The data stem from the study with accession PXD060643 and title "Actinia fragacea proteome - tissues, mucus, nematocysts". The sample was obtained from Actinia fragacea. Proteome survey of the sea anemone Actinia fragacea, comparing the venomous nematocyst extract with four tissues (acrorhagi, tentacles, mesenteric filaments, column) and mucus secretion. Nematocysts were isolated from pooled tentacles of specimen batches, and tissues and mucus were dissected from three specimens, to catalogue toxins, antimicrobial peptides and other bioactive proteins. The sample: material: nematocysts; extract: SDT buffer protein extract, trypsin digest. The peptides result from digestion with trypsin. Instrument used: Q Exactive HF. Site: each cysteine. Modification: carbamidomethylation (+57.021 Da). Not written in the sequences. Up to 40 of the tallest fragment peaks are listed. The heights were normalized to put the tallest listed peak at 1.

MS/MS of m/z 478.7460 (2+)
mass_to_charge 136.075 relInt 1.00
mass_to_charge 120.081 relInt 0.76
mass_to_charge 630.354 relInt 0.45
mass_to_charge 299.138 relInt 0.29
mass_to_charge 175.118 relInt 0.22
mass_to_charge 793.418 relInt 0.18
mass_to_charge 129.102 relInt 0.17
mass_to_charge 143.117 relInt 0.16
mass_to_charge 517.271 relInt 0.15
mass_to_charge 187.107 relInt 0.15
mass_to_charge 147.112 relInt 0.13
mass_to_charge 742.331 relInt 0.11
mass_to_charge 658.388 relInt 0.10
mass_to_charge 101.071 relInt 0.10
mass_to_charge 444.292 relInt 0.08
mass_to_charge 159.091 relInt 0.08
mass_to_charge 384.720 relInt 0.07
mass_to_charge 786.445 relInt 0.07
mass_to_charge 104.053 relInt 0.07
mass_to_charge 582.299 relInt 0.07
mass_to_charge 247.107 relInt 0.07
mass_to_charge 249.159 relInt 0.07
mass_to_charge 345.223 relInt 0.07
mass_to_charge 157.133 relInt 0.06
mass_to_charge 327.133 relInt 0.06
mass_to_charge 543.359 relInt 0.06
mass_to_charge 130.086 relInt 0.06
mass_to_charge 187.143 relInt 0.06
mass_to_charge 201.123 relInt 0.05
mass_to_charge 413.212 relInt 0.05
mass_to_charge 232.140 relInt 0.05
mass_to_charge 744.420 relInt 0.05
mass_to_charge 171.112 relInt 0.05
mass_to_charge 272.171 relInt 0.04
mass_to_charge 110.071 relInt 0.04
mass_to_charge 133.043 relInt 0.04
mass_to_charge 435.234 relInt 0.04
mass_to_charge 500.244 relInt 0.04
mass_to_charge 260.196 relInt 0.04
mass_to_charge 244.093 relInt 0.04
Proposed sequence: YYLNLDR - uncertain, 50%; alternatively YYLNIDR - uncertain, 50%
I/L variants: identical fragment masses.
Fragment assignments for the leading candidate: 175.118 (y(1)+); 517.271 (y(4)+); 630.354 (y(5)+); 793.418 (y(6)+); 327.133 (b(2)+); 500.244 (y(4)-NH3+); 299.138 (a(2)+); 136.075 (immonium Y)